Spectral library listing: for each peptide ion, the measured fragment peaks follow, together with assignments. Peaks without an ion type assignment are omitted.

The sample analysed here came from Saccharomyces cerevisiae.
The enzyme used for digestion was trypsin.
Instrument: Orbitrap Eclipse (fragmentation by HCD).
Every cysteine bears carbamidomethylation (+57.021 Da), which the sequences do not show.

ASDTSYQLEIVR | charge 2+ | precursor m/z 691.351
159.076 9 b2
175.118 22 y1
189.086 8 int TS
217.082 10 int DT
256.092 18 b3-18
274.103 12 b3
274.187 15 y2
286.103 13 int SDT-18
304.114 10 int SDT
357.139 9 b4-18
375.149 12 b4
387.271 21 y3
444.171 12 b5-18
516.314 33 y4
607.238 7 b6-18
629.398 51 y5
682.339 9 p-18^2
740.426 6 y6-17
757.457 68 y6
920.520 87 y7
1007.551 100 y8
1108.596 30 y9
1223.624 32 y10
Assignment confidence: 0.99

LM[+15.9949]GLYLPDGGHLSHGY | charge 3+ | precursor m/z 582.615
197.128 20 b2-64
213.087 9 int PD
239.101 8 y2
249.159 13 int LY-28
261.127 22 b2
277.154 11 int LY
318.148 30 b3
334.176 51 int GLY
357.172 11 y6^2
414.193 16 y8^2
520.232 74 y10^2
561.282 9 p-64^3
576.775 24 y11^2
643.379 8 b6-64
658.303 14 y12^2
827.378 19 y8
942.411 12 y9
1039.456 100 y10
1152.539 9 y11
Assignment confidence: 0.99

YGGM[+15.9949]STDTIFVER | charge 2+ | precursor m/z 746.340
278.111 31 b3
550.302 48 y4
764.432 64 y6
879.447 55 y7
980.499 64 y8
1067.533 100 y9
Assignment confidence: 0.99

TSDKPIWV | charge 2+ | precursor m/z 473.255
159.091 100 imm. W
161.091 46 a2
183.148 15 int PI-28
189.086 27 b2
211.142 12 int PI
304.112 12 b3
304.165 51 y2
339.238 14 int KPI
397.223 28 int PIW
432.208 14 b4
454.266 22 int DKPI
514.301 31 y4
642.344 81 b6
757.424 28 y6
828.423 26 b7
844.449 32 y7
Assignment confidence: 0.99